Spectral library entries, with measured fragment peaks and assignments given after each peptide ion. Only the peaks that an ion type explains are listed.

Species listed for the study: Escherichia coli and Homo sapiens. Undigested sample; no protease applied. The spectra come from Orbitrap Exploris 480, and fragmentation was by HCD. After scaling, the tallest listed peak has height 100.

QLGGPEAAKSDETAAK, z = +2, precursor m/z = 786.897
129.102	9	y1-H2O
130.086	5	y1-NH3
147.113	12	y1
200.138	2	y2-H2O
214.155	28	a2
218.150	15	y2
224.139	5	b2-H2O
225.123	6	b2-NH3
227.102	9	internal PE
242.150	9	b2
282.143	4	b3-NH3
284.124	3	internal GPE
289.187	8	y3
298.140	3	internal PEA
299.173	3	b3
338.182	5	b4-H2O
339.166	4	b4-NH3
341.145	3	internal GGPE
356.193	4	b4
390.235	7	y4
496.257	2	y10^2+
519.276	8	y5
564.280	3	b6-H2O
565.264	12	b6-NH3
609.304	10	y12^2+
634.301	4	y6
635.313	3	b7-H2O
636.302	7	b7-NH3
637.815	9	y13^2+
666.325	26	y14^2+
703.325	7	y7-H2O
706.352	3	b8-H2O
721.336	15	y7
722.868	10	y15^2+
777.892	47	prec-H2O^2+
778.387	100	prec-NH3^2+
849.432	14	y8
920.466	21	y9
991.504	18	y10
1036.505	3	b11-H2O
1037.483	5	b11-NH3
1120.548	4	y11
1166.540	3	b12-NH3
1217.604	12	y12
1274.626	7	y13
1331.644	32	y14
1338.621	2	b14-NH3
1409.657	2	b15-NH3
Confidence in the match: confident, 99%

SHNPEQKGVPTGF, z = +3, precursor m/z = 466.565
110.071	7	Imm-H
120.081	100	Imm-F
166.086	90	y1
171.113	6	internal PT-CO
181.097	4	internal PT-H2O
197.103	5	a2
199.108	6	internal PT
223.108	36	y2
225.098	47	b2
321.131	5	b3-H2O
339.141	20	b3
421.209	6	y4
439.710	6	b8^2+
489.242	10	b9^2+
639.347	4	internal PEQKGV
977.480	8	b9
Confidence in the match: confident, 99%